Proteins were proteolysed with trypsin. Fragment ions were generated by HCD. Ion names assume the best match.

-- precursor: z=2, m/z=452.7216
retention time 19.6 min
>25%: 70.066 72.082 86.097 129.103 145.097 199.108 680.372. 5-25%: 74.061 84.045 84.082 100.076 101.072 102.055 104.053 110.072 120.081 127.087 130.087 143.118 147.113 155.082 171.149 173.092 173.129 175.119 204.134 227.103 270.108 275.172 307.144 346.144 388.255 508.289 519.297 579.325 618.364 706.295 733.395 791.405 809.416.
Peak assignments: 72.082 -> immonium V, 129.103 -> y1-H2O, 171.149 -> a2, 120.081 -> immonium F, 147.113 -> y1, 84.082 -> immonium K-NH3, 110.072 -> immonium H, 307.144 -> y2, 130.087 -> y1-NH3, 706.295 -> y5
Top hit: VVFHDC[+57.0215]K (prob. 55%) / something unlisted (prob. 45%)